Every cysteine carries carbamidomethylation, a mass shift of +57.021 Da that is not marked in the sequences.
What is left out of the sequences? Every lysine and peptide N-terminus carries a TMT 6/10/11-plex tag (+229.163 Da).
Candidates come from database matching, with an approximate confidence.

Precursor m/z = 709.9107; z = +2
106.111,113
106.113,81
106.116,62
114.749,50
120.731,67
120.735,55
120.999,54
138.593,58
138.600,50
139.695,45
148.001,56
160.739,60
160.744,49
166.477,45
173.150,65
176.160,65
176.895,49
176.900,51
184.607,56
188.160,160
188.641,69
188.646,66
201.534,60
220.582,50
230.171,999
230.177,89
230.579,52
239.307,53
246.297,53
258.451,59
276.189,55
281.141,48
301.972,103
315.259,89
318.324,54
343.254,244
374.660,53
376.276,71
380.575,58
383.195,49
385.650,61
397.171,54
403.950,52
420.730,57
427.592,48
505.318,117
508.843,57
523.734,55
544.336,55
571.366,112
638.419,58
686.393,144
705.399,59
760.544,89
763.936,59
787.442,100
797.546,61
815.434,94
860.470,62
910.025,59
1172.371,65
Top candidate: LLDDEVEK
Certainty: 0.98
Other contenders: none
Elemental formula: C57[13C]8H109N11[15N]2O21
Error: -0.1 ppm
Share of listed intensity explained: 38%
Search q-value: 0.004
Protein match: QKR58E-1 (qkr58E-1, O44435)
Order taken from the database: L2-D3
Assignments:
- 230.171: tag ion
- 315.259: a1
- 343.254: b1
- 376.276: y1
- 505.318: y2
- 571.366: b3
- 686.393: b4
- 787.442: a5
- 815.434: b5

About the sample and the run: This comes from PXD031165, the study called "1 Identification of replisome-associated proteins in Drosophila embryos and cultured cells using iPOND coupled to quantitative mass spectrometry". The sample was obtained from Drosophila melanogaster. Sample conditions: material: whole embryos; time: 3-5 h after egg laying (post-MZT); extract: iPOND streptavidin pull-down of EdU-labelled nascent chromatin; multiplexed conditions: EdU pulse and thymidine chase replicates. enzyme=trypsin. The technique used to fragment the peptides was HCD.